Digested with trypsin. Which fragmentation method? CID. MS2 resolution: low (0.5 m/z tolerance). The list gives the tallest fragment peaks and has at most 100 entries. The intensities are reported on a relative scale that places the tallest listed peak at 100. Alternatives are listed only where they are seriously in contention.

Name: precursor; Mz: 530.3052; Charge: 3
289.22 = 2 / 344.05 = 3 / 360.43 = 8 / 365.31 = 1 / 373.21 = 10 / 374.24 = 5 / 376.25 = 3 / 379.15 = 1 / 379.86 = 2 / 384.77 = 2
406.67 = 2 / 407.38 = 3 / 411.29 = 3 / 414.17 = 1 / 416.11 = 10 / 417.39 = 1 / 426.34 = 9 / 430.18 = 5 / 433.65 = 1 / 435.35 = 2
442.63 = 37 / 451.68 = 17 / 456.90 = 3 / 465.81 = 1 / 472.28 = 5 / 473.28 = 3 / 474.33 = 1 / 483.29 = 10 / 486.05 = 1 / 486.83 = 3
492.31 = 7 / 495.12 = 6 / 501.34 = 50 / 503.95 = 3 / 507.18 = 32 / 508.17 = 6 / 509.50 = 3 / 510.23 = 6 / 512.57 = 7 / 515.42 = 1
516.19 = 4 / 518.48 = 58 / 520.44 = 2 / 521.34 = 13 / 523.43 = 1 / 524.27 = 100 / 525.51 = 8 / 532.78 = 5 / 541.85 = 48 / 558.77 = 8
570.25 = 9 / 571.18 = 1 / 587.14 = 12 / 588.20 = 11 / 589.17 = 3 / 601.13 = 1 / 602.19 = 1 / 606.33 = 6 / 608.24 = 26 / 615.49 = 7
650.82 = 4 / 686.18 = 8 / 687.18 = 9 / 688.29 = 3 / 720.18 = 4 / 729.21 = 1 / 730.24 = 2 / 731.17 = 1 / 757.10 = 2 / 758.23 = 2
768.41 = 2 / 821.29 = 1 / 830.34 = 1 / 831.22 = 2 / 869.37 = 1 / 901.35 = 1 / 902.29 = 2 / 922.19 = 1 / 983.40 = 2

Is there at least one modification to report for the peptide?
Yes. What should be reported: a TMT 6/10/11-plex tag on the N-terminus.

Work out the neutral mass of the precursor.
1587.894 Da, calculated as (m/z − 1.00728) × 3.

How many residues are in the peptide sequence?
12 residues long.

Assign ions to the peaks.
ion	m/z
y4	507.18
y6	720.18
y7(2+)	411.29
y9(2+)	510.23
b3	570.25
b5	768.41
b7	983.40
b7(2+)	492.31
b8(2+)	541.85
b10(2+)	650.82
y9-18(2+)	501.34
b6-18(2+)	426.34
b7-18(2+)	483.29
precursor-18(3+)	524.27
y4 13C	508.17
b3 13C	571.18

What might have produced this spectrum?
#1 (+229.16)-LNIPTTNVFANR: 0.99

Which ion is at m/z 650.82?
m/z 650.82 is labelled b10(2+), which refers to the first 10 residues (LNIPTTNVFA), charge 2+.